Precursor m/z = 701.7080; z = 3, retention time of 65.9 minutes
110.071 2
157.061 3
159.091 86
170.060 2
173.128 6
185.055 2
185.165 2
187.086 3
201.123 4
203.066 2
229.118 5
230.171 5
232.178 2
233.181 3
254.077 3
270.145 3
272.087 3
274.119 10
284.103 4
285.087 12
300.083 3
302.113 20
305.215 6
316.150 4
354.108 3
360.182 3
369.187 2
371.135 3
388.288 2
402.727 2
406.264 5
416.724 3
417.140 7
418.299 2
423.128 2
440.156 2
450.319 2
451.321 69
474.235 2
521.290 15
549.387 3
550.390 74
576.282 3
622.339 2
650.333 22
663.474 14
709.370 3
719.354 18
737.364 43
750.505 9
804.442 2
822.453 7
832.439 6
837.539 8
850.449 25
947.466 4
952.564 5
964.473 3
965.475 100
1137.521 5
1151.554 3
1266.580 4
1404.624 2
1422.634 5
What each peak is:
* 159.091 = immonium W
* 173.128 = int(SL-CO)
* 185.055 = int(DS-H2O)
* 201.123 = int(SL)
* 203.066 = int(DS)
* 229.118 = int(LD)
* 274.119 = int(DW-CO)
* 302.113 = int(DW)
* 305.215 = tag ion
* 316.150 = int(SLD)
* 406.264 = b_1
* 417.140 = int(DWD)
* 451.321 = y_1
* 521.290 = b_2
* 550.390 = y_2
* 622.339 = a_3
* 650.333 = b_3
* 663.474 = y_3
* 709.370 = a_4
* 719.354 = b_4-H2O
* 737.364 = b_4
* 750.505 = y_4
* 822.453 = a_5
* 832.439 = b_5-H2O
* 837.539 = y_5
* 850.449 = b_5
* 947.466 = b_6-H2O
* 952.564 = y_6
* 965.475 = b_6
* 1151.554 = b_7
* 1266.580 = b_8
* 1422.634 = b_10-H2O
Possible sequences:
  (+304.21)-TDESLDWDSSLVK(+304.21) (firm)
PTMs: a TMTpro tag on the N-terminus and a TMTpro tag on K13; Calculated mass: 2102.1029 Da; Precursor mass error: -0.3 ppm; Share of listed intensity explained: 86%; Backbone bonds with an ion: 12 of 12; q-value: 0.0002; Protein match: Rac GTPase-activating protein 1 (RACGAP1, Q9H0H5); Residues: 161-173; Organism: Homo sapiens

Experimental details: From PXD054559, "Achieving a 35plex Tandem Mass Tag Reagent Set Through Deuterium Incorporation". Origin (species): Homo sapiens. The sample: material: cells. Digestion enzyme: trypsin. Dissociation method: HCD.